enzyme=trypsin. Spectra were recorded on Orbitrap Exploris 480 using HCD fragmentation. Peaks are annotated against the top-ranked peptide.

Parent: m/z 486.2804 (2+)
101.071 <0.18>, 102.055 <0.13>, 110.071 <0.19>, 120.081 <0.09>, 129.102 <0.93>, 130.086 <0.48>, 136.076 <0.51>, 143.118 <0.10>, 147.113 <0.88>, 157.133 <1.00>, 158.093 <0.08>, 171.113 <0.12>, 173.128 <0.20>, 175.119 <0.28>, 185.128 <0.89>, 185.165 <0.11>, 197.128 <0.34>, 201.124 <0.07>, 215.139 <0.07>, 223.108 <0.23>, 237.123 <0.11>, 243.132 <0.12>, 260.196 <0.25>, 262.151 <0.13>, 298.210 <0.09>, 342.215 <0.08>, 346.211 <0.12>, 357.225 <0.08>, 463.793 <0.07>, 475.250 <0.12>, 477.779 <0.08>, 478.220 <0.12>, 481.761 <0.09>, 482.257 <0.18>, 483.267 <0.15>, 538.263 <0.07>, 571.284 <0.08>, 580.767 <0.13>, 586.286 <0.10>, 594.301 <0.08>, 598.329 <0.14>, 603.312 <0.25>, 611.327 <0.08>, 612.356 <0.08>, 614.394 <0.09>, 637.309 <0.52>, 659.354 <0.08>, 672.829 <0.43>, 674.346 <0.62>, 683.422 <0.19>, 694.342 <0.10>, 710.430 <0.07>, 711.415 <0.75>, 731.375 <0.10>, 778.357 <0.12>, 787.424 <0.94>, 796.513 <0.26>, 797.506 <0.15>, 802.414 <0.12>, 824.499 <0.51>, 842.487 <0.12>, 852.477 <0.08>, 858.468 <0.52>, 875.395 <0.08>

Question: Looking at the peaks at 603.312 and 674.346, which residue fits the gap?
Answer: The residue matching the gap of 71.034 is alanine (A), residue mass 71.037.

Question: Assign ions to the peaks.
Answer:
* 101.071 = imm(Q)
* 102.055 = imm(E)
* 129.102 = y(1)-H2O
* 130.086 = y(1)-NH3
* 147.113 = y(1)
* 157.133 = a(2)
* 185.128 = b(2)
* 298.210 = b(3)
* 346.211 = y(3)
* 475.250 = y(4)
* 586.286 = y(5)-NH3
* 603.312 = y(5)
* 674.346 = y(6)
* 787.424 = y(7)
* 858.468 = y(8)

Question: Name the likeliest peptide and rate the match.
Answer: {"IALAQEAQK": "firm"}

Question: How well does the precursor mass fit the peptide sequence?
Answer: The calculated m/z is 486.2796, so the error is +1.5 ppm.

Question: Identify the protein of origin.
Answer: Periplasmic binding protein component of transporter (pRL90101, Q1M8R5, Rhizobium johnstonii), residues 492 to 500 (not unique: other genes encoding it, 11).

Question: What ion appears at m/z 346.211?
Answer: m/z 346.211 = y(3); the last 3 residues (AQK), charge 1+.